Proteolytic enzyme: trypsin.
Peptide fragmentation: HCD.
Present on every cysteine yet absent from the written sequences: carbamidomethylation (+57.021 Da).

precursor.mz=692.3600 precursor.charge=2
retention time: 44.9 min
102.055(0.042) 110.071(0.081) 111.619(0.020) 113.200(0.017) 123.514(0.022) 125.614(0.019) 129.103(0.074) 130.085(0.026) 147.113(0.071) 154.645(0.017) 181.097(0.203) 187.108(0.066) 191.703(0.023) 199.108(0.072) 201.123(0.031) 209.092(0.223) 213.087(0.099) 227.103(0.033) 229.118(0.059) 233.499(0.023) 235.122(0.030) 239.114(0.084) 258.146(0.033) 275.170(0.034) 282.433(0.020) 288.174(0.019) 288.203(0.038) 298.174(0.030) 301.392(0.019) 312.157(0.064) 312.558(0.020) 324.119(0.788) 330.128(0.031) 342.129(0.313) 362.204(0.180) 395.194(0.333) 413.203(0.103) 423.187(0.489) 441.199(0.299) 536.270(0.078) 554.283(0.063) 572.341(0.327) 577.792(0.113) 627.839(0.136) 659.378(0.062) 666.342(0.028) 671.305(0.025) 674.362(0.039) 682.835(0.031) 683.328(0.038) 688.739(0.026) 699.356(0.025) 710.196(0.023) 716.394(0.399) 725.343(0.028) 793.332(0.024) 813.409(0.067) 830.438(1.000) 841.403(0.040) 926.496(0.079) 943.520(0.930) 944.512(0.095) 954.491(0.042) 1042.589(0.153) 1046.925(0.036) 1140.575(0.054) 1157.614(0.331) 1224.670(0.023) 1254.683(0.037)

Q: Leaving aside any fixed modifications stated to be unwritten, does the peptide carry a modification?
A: Yes, it bears acetylation on the N-terminus.

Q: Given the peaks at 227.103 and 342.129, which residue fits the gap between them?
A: Measured gap 115.026 versus residue mass 115.027: a match to aspartate (D).

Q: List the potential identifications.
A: (ac)-SPDVINGSPISQK, 99%

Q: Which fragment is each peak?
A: 102.055 a1, 129.103 y1-H2O, 130.085 y1-NH3, 147.113 y1, 199.108 a2, 201.123 int IS, 209.092 b2-H2O, 213.087 int PD, 227.103 b2, 258.146 y2-NH3, 275.170 y2, 298.174 int SPI, 312.157 int PDV, 324.119 b3-H2O, 342.129 b3, 362.204 y3, 413.203 a4, 423.187 b4-H2O, 441.199 b4, 536.270 b5-H2O, 554.283 b5, 572.341 y5, 627.839 y12++, 659.378 y6, 716.394 y7, 725.343 b7, 813.409 y8-NH3, 830.438 y8, 926.496 y9-NH3, 943.520 y9, 1042.589 y10, 1157.614 y11

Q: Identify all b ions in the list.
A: b2, b3, b4, b5 and b7.